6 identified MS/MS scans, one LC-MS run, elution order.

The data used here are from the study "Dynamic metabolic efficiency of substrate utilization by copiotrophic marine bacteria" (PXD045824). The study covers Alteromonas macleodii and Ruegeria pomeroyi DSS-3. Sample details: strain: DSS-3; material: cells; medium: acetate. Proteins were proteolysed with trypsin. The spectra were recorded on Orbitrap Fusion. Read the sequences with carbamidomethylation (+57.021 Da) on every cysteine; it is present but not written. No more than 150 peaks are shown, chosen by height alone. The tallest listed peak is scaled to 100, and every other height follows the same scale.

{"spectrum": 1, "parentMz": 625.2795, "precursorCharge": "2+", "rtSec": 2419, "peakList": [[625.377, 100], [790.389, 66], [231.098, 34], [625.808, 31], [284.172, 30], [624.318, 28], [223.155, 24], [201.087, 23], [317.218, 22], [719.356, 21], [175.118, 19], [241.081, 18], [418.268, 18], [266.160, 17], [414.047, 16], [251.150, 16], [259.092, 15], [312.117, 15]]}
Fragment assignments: 317.218 = y3 +GLK; 418.268 = y4 +T; 719.356 = y7 +GED; 790.389 = y8 +A; 259.092 = b2 +EE; 241.081 = b2-H2O; 312.117 = b3-H2O; 231.098 = a2; 201.087 = internal EA
First choice: EEAEAGEDTGLK isolated at M+1 - probable
Molecular formula: C50H81N13O24 | Calculated monoisotopic mass: 1247.5517 Da | Observed mass: 1248.544 Da (M+1 peak) | Order taken from the database: A3-E4, G6-D8, G10-K12

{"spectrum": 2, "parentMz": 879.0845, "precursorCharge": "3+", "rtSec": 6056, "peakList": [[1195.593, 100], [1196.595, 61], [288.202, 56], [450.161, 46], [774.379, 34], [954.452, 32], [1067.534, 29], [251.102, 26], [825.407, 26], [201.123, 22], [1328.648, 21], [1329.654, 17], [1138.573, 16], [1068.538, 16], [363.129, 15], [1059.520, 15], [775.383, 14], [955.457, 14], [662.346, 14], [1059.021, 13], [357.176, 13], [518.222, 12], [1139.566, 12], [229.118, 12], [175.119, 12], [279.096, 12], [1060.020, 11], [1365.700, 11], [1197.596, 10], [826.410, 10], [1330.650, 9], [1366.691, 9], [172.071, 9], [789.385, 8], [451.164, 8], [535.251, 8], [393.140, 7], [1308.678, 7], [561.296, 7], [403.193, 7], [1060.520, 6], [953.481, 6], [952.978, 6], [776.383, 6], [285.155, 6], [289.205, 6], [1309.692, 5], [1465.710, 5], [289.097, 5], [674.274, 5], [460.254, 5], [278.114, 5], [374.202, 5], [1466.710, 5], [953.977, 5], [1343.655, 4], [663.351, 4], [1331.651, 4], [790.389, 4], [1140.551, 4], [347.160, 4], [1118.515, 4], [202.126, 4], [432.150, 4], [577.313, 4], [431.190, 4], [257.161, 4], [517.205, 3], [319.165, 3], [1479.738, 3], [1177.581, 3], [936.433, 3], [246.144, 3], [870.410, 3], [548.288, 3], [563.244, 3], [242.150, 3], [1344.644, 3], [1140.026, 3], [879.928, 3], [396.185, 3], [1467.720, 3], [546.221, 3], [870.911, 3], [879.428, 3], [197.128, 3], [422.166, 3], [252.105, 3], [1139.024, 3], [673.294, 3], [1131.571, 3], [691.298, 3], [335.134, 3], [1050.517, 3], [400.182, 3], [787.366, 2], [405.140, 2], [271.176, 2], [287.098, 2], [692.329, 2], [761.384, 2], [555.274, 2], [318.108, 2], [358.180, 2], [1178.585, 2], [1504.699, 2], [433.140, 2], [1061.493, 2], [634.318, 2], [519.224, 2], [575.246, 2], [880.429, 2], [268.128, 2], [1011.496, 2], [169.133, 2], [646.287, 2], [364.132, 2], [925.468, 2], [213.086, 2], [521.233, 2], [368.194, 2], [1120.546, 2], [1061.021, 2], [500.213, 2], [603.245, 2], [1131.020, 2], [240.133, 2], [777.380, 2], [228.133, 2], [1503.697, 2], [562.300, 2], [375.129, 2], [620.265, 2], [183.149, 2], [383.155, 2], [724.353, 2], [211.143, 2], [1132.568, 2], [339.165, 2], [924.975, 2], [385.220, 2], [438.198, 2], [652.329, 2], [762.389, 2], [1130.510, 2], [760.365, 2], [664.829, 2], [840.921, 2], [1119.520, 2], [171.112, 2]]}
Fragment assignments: 175.119 = y1 +R; 288.202 = y2 +I; 548.288 = y4 +EM; 339.165 = y5++ +E; 774.379 = y6 +P; 1061.493 = y9 +TAD; 1118.515 = y10 +G; 1328.648 = y12 +PL; 664.829 = y12++; 1465.710 = y13 +H; 952.978 = y18++; 1059.021 = y20++ +PD; 1139.024 = y21++ +C; 229.118 = b2 +DL; 357.176 = b3 +Q; 517.205 = b4 +C; 271.176 = y2-NH3; 724.353 = y13-H2O++; 1130.510 = y21-NH3++; 201.123 = a2; 438.198 = internal PDGPA; 555.274 = internal PLGTAD; 202.126 = a2 13C; 289.205 = y2 13C; 358.180 = b3 13C; 775.383 = y6 13C; 776.383 = y6 13C2; 777.380 = y6 13C3; 953.481 = y18++ 13C; 953.977 = y18++ 13C2; 1059.520 = y20++ 13C; 1060.020 = y20++ 13C2; 1060.520 = y20++ 13C3; 1119.520 = y10 13C; 1131.020 = y21-NH3++ 13C; 1329.654 = y12 13C; 1330.650 = y12 13C2; 1331.651 = y12 13C3; 1466.710 = y13 13C; 1467.720 = y13 13C2
First choice: DLQCPDGPATLHPLGTADPEEMIR isolated at M+2 - confident
Molecular formula: C111H177N31O39S2 | Calculated monoisotopic mass: 2632.2261 Da | Observed mass: 2634.232 Da (M+2 peak) | Order taken from the database: D1-L2, P5-D6, G7-L11, P13-L14, T16-D18, E21-M22

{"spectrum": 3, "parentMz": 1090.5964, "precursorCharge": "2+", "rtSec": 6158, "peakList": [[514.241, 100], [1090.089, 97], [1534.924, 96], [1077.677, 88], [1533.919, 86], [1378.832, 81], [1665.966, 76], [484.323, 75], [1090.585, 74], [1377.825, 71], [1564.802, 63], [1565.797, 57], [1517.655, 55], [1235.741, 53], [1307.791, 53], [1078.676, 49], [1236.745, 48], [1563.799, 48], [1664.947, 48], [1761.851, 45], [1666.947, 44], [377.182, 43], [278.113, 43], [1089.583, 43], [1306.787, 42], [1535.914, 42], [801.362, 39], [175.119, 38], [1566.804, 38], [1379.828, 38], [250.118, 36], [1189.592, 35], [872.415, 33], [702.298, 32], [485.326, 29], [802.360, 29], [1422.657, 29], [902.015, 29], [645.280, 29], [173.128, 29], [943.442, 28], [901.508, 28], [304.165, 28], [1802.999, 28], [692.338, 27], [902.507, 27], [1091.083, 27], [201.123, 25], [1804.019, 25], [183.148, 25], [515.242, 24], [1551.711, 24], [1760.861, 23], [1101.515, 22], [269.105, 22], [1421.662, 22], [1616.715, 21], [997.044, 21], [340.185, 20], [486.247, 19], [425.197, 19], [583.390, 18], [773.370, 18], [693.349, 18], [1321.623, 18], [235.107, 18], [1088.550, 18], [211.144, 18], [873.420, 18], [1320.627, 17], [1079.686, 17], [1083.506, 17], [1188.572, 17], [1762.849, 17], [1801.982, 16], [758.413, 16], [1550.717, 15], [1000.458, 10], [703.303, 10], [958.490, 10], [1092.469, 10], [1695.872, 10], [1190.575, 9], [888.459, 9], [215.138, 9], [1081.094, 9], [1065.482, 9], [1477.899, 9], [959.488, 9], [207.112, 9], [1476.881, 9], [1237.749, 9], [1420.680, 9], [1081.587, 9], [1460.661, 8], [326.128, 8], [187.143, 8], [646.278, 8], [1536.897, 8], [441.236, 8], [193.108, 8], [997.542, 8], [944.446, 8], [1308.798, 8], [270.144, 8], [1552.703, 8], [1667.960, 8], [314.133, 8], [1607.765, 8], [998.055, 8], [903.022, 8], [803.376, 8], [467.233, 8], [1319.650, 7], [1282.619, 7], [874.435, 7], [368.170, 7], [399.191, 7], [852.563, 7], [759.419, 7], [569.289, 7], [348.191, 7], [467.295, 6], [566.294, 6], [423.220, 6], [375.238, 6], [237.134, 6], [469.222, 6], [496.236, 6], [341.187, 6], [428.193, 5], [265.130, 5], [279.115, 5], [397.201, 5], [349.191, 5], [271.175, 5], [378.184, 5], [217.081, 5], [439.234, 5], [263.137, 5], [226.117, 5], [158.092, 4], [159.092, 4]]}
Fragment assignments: 175.119 = y1 +R; 484.323 = y4 +PVI; 583.390 = y5 +V; 852.563 = y8 +GLV; 1077.677 = y10 +PQ; 1235.741 = y12 +GT; 1306.787 = y13 +A; 1377.825 = y14 +A; 1476.881 = y15 +V; 1533.919 = y16 +G; 1664.947 = y17 +M; 1801.982 = y18 +H; 901.508 = y18++; 278.113 = b2 +NY; 377.182 = b3 +V; 514.241 = b4 +H; 645.280 = b5 +M; 702.298 = b6 +G; 801.362 = b7 +V; 872.415 = b8 +A; 943.442 = b9 +A; 1000.458 = b10 +G; 1101.515 = b11 +T; 692.338 = b14++ +PQG; 158.092 = y1-NH3; 271.175 = y2-NH3; 467.295 = y4-NH3; 496.236 = b4-H2O; 1083.506 = b11-H2O; 250.118 = a2; 486.247 = a4; 773.370 = a7; 1081.094 = parent-NH3++; 226.117 = internal PQ; 237.134 = internal VH; 263.137 = internal YV; 269.105 = internal HM; 326.128 = internal HMG; 425.197 = internal VHMG; 279.115 = b2 13C; 378.184 = b3 13C; 485.326 = y4 13C; 515.242 = b4 13C; 646.278 = b5 13C; 703.303 = b6 13C; 802.360 = b7 13C; 873.420 = b8 13C; 902.015 = y18++ 13C; 944.446 = b9 13C; 1078.676 = y10 13C; 1079.686 = y10 13C2; 1081.587 = parent-NH3++ 13C; 1236.745 = y12 13C; 1237.749 = y12 13C2; 1307.791 = y13 13C; 1308.798 = y13 13C2; 1378.832 = y14 13C; 1379.828 = y14 13C2; 1534.924 = y16 13C; 1802.999 = y18 13C
First choice: NYVHMGVAAGTPQGLVVPVIR isolated at M+2 - confident
Molecular formula: C98H160N28O26S | Calculated monoisotopic mass: 2177.1779 Da | Observed mass: 2179.178 Da (M+2 peak) | Order taken from the database: N1-Y2, P12-Q13, L15-V16, P18-I20

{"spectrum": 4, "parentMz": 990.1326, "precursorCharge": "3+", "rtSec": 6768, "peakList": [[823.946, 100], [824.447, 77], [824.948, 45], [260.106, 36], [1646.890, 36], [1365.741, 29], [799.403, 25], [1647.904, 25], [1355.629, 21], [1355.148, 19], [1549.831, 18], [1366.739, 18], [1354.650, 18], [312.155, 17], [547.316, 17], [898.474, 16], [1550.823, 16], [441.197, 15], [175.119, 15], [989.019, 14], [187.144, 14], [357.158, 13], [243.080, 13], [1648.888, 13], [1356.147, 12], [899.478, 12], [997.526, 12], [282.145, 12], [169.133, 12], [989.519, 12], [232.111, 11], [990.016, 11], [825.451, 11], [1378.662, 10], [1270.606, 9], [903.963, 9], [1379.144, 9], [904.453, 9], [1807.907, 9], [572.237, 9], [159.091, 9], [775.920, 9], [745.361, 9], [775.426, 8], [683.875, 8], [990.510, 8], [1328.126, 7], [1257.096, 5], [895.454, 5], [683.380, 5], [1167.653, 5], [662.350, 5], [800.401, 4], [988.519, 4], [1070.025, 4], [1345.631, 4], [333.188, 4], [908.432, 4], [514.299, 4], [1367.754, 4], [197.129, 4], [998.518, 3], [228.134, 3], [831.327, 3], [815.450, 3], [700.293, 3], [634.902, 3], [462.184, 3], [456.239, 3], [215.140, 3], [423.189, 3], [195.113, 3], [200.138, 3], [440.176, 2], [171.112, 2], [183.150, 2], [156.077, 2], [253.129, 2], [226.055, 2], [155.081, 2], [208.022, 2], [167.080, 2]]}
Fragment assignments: 175.119 = y1 +R; 333.188 = y3 +SA; 547.316 = y5 +TL; 662.350 = y6 +D; 799.403 = y7 +H; 898.474 = y8 +V; 997.526 = y9 +V; 1167.653 = y11 +GL; 1365.741 = y13 +PT; 683.380 = y13++; 1549.831 = y15 +PS; 775.426 = y15++; 1646.890 = y16 +P; 823.946 = y16++; 903.963 = y17++ +C; 1354.650 = y25++; 260.106 = b2 +VC; 357.158 = b3 +P; 700.293 = b6 +VDE; 831.327 = b7 +M; 895.454 = y17-NH3++; 1345.631 = y25-H2O++; 232.111 = a2; 169.133 = internal PV-CO; 171.112 = internal GL; 187.144 = internal TL-CO; 195.113 = internal PP; 197.129 = internal PV; 215.140 = internal TL; 282.145 = internal PPS; 312.155 = internal PVD; 441.197 = internal PVDE; 572.237 = internal PVDEM; 159.091 = imm W; 775.920 = y15++ 13C; 800.401 = y7 13C; 824.447 = y16++ 13C; 824.948 = y16++ 13C2; 825.451 = y16++ 13C3; 899.478 = y8 13C; 1355.148 = y25++ 13C; 1366.739 = y13 13C; 1367.754 = y13 13C2; 1550.823 = y15 13C; 1647.904 = y16 13C
First choice: VCPVDEMGSWCPPSPTGLVVHDTLSAR isolated at M+1 - confident
Molecular formula: C127H199N35O41S3 | Calculated monoisotopic mass: 2966.3725 Da | Observed mass: 2967.376 Da (M+1 peak) | Order taken from the database: V1-C2, V4-E6, G8-W10, P13-S14, P15-T16, G17-L18, T23-L24, S25-A26

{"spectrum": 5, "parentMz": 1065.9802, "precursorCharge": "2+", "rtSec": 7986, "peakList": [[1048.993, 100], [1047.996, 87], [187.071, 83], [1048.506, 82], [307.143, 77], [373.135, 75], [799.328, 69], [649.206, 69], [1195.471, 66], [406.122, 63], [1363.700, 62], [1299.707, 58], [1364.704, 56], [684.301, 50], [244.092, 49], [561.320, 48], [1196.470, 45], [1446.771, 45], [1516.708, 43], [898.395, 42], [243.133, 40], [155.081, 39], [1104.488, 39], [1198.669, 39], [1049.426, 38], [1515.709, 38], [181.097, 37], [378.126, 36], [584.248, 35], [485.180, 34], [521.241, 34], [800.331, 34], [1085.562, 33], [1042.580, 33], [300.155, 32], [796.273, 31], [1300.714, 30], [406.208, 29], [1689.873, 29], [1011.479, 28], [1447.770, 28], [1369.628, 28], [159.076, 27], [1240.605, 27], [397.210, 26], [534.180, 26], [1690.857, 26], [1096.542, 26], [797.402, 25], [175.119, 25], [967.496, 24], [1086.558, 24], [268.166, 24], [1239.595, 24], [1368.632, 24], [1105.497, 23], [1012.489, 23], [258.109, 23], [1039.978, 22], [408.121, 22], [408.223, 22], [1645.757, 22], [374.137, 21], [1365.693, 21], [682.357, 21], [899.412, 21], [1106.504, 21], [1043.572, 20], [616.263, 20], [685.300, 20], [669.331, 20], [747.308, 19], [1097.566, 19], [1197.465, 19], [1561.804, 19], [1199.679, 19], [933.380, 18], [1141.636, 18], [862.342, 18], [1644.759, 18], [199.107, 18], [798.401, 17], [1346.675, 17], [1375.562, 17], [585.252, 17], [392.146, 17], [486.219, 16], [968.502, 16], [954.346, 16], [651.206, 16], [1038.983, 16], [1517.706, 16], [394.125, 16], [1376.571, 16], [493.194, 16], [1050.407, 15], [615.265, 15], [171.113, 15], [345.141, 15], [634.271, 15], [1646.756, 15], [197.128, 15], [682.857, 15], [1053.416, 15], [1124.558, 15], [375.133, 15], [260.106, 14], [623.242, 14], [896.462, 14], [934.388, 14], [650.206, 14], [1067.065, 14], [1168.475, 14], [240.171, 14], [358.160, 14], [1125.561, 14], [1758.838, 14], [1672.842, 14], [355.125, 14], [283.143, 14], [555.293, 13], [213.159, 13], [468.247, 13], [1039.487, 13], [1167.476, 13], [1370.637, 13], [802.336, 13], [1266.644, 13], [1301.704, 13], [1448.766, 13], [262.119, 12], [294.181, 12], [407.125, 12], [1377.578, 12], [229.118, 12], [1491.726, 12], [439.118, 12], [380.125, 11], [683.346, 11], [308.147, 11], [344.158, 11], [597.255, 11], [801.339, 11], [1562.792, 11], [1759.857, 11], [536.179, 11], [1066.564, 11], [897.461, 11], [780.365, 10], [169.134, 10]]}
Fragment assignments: 307.143 = y2 +CK; 406.208 = y3 +V; 521.241 = y4 +D; 684.301 = y5 +Y; 799.328 = y6 +D; 898.395 = y7 +V; 1011.479 = y8 +L; 1124.558 = y9 +L; 1239.595 = y10 +D; 1368.632 = y11 +E; 1515.709 = y12 +F; 1644.759 = y13 +E; 187.071 = b2 +DA; 244.092 = b3 +G; 373.135 = b4 +E; 486.219 = b5 +L; 615.265 = b6 +E; 355.125 = b4-H2O; 597.255 = b6-H2O; 159.076 = a2; 345.141 = a4; 258.109 = internal AGE; 300.155 = internal GEL; 358.160 = internal EDL; 374.137 = internal FED-H2O; 375.133 = internal DVC; 392.146 = internal FED; 394.125 = internal DYD; 493.194 = internal VDYD; 308.147 = y2 13C; 616.263 = b6 13C; 685.300 = y5 13C; 800.331 = y6 13C; 801.339 = y6 13C2; 1012.489 = y8 13C; 1125.561 = y9 13C; 1240.605 = y10 13C; 1369.628 = y11 13C; 1370.637 = y11 13C2; 1516.708 = y12 13C; 1517.706 = y12 13C2; 1645.757 = y13 13C; 1646.756 = y13 13C2
First choice: DAGELEFEDLLVDYDVCK isolated at M+1 - confident
Molecular formula: C93H140N20O35S | Calculated monoisotopic mass: 2128.9511 Da | Observed mass: 2129.946 Da (M+1 peak) | Order taken from the database: D1-A2, C17-K18

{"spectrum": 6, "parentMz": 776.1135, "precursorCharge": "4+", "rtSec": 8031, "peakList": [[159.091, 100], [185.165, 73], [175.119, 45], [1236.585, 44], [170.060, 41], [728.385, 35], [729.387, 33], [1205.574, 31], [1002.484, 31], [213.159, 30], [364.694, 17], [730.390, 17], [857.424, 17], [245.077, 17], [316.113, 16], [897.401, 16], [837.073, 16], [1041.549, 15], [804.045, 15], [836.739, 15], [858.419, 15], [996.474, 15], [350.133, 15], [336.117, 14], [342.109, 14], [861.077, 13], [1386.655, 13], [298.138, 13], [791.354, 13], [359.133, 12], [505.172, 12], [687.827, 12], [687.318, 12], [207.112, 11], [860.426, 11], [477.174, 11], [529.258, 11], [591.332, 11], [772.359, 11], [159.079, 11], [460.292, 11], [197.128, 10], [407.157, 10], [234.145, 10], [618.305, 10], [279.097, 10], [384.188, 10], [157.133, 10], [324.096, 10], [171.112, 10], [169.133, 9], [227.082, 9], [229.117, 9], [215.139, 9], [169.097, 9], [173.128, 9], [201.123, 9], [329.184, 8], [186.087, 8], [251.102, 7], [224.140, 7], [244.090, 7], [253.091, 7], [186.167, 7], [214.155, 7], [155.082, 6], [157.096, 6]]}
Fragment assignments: 175.119 = y1 +R; 460.292 = y4 +LAT; 591.332 = y5 +M; 728.385 = y6 +H; 364.694 = y6++; 857.424 = y7 +E; 529.258 = y9++ +EA; 1386.655 = y12 +TVE; 836.739 = y23+++; 860.426 = y24+++ +A; 359.133 = b3 +WGD; 996.474 = y18-NH3++; 336.117 = internal GDY; 350.133 = internal DYA; 407.157 = internal GDYA; 159.091 = imm W; 729.387 = y6 13C; 730.390 = y6 13C2; 837.073 = y23+++ 13C
First choice: WGDYAVGETIDHVDGVTVEEAEHMLATR isolated at M+1 - probable
Molecular formula: C134H202N36O47S | Calculated monoisotopic mass: 3099.4244 Da | Observed mass: 3100.425 Da (M+1 peak) | Order taken from the database: W1-D3, V6-V16, T17-E19, E20-A21, L25-T27